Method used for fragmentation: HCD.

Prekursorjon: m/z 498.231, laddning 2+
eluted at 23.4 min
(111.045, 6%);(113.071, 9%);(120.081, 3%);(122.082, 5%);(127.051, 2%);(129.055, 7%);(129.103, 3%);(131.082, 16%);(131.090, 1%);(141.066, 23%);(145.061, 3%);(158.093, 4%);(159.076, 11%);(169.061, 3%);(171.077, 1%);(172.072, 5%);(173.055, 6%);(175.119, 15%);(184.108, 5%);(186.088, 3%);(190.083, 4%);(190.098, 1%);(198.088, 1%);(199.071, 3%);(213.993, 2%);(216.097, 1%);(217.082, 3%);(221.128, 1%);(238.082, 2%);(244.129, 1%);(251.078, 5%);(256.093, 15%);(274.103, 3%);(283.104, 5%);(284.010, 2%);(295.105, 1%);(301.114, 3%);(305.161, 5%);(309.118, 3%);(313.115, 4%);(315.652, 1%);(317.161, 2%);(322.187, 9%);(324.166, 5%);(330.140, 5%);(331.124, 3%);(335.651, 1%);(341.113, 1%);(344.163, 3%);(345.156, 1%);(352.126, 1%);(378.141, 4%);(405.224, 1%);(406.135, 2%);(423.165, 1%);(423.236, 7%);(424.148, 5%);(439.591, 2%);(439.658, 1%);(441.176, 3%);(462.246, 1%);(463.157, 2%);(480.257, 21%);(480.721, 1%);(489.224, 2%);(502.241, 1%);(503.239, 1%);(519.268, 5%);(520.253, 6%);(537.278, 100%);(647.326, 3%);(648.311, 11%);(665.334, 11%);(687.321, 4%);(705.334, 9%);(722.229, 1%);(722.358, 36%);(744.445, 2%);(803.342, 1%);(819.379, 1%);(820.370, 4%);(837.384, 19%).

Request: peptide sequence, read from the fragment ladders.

In neutral form, the 2+ precursor at m/z 498.231 has a mass of 994.447 Da.

y ions, from the C-terminus, starting at water plus a proton (19.018):
y1 175.119: +156.101 = R
y2 322.187: +147.068 = F
y3 423.236: +101.049 = T
y4 480.257: +57.021 = G
y5 537.278: +57.021 = G
y6 665.334: +128.056 = Q
y7 722.358: +57.024 = G
y8 837.384: +115.026 = D
Step from the final y ion to the whole peptide (MH+): 158.07 = perhaps A + S, or G + T (order unknown)

b series | from N-terminus | start H+ (1.007):
b2 159.076: +158.069 = perhaps A + S, or G + T (order unknown)
b3 274.103: +115.027 = D
b4 331.124: +57.021 = G

The steps fix <158.069>DGQGGTFR, where a mass stands for residues that they leave open.

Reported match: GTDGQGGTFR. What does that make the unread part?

GT accounts for the 158.069 gap (calc. 158.069).
Its calculated mass is 994.447 Da, and the precursor gives 994.447.

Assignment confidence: 0.99
Fragment matches:
mz,ion
175.12,y1
322.19,y2
423.24,y3
480.26,y4
537.28,y5
665.33,y6
722.36,y7
837.38,y8
159.08,b2
274.10,b3
331.12,b4
158.09,y1-NH3
305.16,y2-NH3
405.22,y3-H2O
462.25,y4-H2O
519.27,y5-H2O
520.25,y5-NH3
647.33,y6-H2O
648.31,y6-NH3
324.17,y6-H2O++
705.33,y7-NH3
819.38,y8-H2O
141.07,b2-H2O
256.09,b3-H2O
313.12,b4-H2O
441.18,b5-H2O
131.08,a2
489.22,p-H2O++
145.06,int DG-CO
173.06,int DG
186.09,int GQ
198.09,int GGT-H2O
199.07,int TD-H2O
216.10,int GGT
217.08,int TD
301.11,int DGQ
120.08,F immonium